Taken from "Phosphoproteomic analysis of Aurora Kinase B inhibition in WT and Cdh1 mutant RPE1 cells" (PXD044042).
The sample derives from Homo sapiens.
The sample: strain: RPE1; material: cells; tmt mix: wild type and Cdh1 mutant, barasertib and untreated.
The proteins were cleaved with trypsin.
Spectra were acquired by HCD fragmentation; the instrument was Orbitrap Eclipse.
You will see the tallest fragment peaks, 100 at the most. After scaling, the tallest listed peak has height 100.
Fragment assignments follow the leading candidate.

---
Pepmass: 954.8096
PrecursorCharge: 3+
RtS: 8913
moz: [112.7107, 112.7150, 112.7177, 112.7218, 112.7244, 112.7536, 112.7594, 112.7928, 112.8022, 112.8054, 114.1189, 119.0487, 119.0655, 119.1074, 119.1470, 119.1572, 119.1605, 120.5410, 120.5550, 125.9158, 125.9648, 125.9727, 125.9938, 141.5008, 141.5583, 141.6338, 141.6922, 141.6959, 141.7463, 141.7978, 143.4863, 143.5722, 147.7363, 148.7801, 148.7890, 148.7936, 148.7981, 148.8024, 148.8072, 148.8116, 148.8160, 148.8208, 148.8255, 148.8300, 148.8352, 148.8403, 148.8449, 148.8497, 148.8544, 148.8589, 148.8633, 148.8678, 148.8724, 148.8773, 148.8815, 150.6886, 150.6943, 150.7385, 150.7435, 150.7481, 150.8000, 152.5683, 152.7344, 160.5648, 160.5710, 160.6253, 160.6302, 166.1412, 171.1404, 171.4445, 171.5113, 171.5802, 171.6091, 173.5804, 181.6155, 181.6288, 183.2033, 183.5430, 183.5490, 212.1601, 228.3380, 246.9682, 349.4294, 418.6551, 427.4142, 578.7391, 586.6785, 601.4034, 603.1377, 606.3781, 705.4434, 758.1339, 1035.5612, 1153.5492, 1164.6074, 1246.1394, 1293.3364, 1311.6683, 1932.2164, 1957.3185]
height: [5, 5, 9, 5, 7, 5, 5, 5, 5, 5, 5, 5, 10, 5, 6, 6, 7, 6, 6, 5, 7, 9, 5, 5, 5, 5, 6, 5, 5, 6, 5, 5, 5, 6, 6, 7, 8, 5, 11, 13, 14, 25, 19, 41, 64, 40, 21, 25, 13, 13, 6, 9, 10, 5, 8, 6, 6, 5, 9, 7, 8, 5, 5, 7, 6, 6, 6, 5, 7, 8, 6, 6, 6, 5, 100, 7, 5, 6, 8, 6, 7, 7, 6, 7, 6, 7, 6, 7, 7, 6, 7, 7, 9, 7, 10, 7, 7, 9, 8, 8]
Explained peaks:
b3: 606.3781
b4: 705.4434
b7: 1035.5612
b8: 1164.6074
b9: 1311.6683
Call: (tmtpro)-TLSVSQDEFWAFSYDEMAK(tmtpro) (90%)
Formula: C118[13C]14H194N24[15N]4O40S | Precursor error: -0.3 ppm | Intensity explained: 4% | Bond coverage: 5 of 18 | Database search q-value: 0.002 | Protein match: Lysosomal acid lipase/cholesteryl ester hydrolase (LIPA, P38571) | Residues: 131-149 | Taxon: Homo sapiens